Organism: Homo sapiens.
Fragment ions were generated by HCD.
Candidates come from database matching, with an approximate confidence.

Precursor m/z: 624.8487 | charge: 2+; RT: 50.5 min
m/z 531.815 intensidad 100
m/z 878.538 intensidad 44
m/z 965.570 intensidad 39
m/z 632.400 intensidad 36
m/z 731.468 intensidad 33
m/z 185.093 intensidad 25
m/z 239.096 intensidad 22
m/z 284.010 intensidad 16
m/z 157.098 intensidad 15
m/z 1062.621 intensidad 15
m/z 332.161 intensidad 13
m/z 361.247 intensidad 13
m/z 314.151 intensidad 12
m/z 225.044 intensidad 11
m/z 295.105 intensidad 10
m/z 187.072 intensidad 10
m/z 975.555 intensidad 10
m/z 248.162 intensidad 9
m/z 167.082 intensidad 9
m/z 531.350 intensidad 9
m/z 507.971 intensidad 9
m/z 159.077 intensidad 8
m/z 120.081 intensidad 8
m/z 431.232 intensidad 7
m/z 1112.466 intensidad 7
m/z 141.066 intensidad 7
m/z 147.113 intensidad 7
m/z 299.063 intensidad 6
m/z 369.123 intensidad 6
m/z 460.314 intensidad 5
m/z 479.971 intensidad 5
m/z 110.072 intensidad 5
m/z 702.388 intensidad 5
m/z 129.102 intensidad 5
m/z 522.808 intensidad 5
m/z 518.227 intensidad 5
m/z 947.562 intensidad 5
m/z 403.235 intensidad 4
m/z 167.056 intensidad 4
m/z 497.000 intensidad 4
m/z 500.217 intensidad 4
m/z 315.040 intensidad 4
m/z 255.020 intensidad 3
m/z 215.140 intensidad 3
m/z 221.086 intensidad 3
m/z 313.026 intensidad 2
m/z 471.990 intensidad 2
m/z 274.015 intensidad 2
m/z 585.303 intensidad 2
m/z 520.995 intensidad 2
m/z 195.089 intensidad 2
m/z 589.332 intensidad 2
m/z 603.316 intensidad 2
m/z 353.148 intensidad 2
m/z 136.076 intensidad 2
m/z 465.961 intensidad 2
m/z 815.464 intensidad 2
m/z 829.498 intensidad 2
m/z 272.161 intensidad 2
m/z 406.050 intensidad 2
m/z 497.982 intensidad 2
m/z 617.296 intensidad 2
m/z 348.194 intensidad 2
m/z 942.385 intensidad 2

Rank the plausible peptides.
ADPSFVTAVLTK, 99%

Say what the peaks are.
  147.11 y1
  248.16 y2
  361.25 y3
  460.31 y4
  531.35 y5
  632.40 y6
  731.47 y7
  878.54 y8
  965.57 y9
  1062.62 y10
  531.82 y10++
  589.33 y11++
  187.07 b2
  518.23 b5
  617.30 b6
  129.10 y1-H2O
  947.56 y9-H2O
  522.81 y10-H2O++
  353.15 b4-H2O
  500.22 b5-H2O
  159.08 a2
  157.10 PS-CO internal
  167.08 PS-H2O internal
  185.09 PS internal
  215.14 LT internal
  272.16 VTA internal
  314.15 PSF-H2O internal
  332.16 PSF internal
  348.19 FVT internal
  431.23 PSFV internal
  603.32 PSFVTA internal
  120.08 immonium F

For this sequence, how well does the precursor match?
The m/z should be 624.8454 in theory, so the error is +5.4 ppm.

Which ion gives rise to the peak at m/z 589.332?
The peak at m/z 589.332 comes from y11++, that is, the last 11 residues (DPSFVTAVLTK), charge 2+.

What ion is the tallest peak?
m/z 531.815 is labelled y10++, which refers to the last 10 residues (PSFVTAVLTK), charge 2+.

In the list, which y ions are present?
y1, y2, y3, y4, y5, y6, y7, y8, y9, y10 and y11.